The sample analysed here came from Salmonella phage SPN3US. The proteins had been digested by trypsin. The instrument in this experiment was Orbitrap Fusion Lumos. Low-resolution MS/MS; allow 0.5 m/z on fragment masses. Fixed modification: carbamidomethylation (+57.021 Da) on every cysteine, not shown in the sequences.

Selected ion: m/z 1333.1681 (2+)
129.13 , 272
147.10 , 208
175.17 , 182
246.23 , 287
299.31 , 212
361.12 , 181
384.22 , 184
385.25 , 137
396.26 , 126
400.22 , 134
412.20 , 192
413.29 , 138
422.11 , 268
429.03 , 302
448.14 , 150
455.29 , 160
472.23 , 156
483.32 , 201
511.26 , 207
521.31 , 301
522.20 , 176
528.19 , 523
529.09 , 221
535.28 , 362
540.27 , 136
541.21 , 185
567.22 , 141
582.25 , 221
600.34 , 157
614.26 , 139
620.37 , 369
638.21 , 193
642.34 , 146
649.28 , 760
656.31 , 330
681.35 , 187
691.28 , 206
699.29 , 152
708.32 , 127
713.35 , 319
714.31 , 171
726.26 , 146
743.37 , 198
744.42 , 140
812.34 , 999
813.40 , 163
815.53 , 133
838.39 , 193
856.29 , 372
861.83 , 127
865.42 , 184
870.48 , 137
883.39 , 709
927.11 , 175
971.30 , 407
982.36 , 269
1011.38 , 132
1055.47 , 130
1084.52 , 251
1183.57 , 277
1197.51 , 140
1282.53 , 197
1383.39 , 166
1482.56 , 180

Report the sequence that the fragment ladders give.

The neutral mass of the precursor (m/z 1333.1681, 2+) is 2664.322 Da.

We read the y series from the C-terminus, starting from water plus a proton (19.018):
y1 147.10: +128.08 = K/Q
y2 246.23: +99.13 = V
y3 361.12: +114.89 = D
y4 448.14: +87.02 = S
y5 535.28: +87.14 = S
y6 649.28: +114.00 = N
y7 812.34: +163.06 = Y
y8 883.39: +71.05 = A
y9 982.36: +98.97 = V
y11 1197.51: +215.15 = a gap (could be K/Q + S, or N + T, in either order)
y 1482.56: +285.05 = a gap (could be E + R, or V + W, in either order)
How far from the last y ion to MH+? 1182.77 = a stretch that the mass alone does not identify

The b ladder begins at 1.007 (a proton) and is read from the N-terminus:
b 299.31: +298.30 = a stretch that the mass alone does not identify
b 528.19: +228.88 = a gap (could be D + N, or K/Q + T, in either order)
b 656.31: +128.12 = K/Q
b 743.37: +87.06 = S
b 856.29: +112.92 = L/I
b 971.30: +115.01 = D
b 1084.52: +113.22 = L/I
b 1183.57: +99.05 = V
b 1282.53: +98.96 = V

The complement of y 1197.51 lies 186.30 from b 1282.53: a gap (could be W, or A + D, or E + G, or S + V, in either order)

Together the steps give (298.30 Da)(228.88 Da)(K/Q)SLDLVV(186.30 Da)(215.15 Da)VAYNSSDV(K/Q), with each open stretch written as its mass. Leu and Ile weigh the same, so both are written L.

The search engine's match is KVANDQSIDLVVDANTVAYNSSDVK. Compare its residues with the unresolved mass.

The gap of 298.30 is KVA, calculated 298.200.
The gap of 228.88 is ND, calculated 229.070.
The gap of 186.30 is DA, calculated 186.064.
The gap of 215.15 is NT, calculated 215.091.
Total: 2664.324 Da calculated, 2664.322 Da from the precursor.

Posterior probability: 0.99
Explained peaks: 129.13 (y1-H2O); 147.10 (y1); 246.23 (y2); 299.31 (b3); 361.12 (y3); 396.26 (b4-NH3); 448.14 (y4); 511.26 (b5-NH3); 528.19 (b5); 529.09 (b5 isotope); 535.28 (y5); 638.21 (b6-H2O); 649.28 (y6); 656.31 (b6); 699.29 (b13++); 726.26 (b7-NH3); 743.37 (b7); 812.34 (y7); 813.40 (y7 isotope); 838.39 (b8-H2O); 856.29 (b8); 865.42 (y8-H2O); 883.39 (y8); 971.30 (b9); 982.36 (y9); 1084.52 (b10); 1183.57 (b11); 1197.51 (y11); 1282.53 (b12); 1482.56 (y14)